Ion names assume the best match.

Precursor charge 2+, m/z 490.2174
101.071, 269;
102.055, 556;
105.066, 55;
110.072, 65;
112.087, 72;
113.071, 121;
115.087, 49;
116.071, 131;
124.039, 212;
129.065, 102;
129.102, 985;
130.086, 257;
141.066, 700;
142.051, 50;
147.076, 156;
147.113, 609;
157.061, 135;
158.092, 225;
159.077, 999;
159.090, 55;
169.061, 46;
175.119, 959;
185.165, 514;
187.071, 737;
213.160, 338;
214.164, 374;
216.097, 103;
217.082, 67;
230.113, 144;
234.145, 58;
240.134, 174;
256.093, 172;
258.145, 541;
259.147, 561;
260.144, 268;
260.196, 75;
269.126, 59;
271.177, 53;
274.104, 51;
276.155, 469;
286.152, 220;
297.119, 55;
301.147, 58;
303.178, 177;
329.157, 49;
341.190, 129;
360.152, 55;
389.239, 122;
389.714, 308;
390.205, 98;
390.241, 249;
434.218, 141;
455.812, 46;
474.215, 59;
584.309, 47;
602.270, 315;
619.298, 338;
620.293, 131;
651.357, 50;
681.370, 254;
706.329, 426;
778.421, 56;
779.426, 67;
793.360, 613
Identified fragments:
- 175.12: y(1)
- 303.18: y(2)
- 434.22: y(3)
- 619.30: y(5)
- 706.33: y(6)
- 793.36: y(7)
- 187.07: b(2)
- 274.10: b(3)
- 158.09: y(1)-17
- 286.15: y(2)-17
- 474.22: y(4)-17
- 602.27: y(5)-17
- 169.06: b(2)-18
- 256.09: b(3)-18
- 159.08: a(2)
- 360.15: int SSQG
- 101.07: immonium Q
- 102.06: immonium E
- 112.09: immonium R-17
Peptide call: GESSQGMQR
How sure: 0.99
Modified residues: none
Elemental formula: C36H62N14O16S
Monoisotopic mass: 978.4189 Da
Cleavages seen: 6 of 8
Neutral mass: 978.420 Da

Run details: Sample origin: Mus musculus. Sample details: strain: C57BL/6J; material: hippocampus; time: 7 days after status epilepticus induction. The enzyme used for digestion was trypsin. MS used: Q Exactive.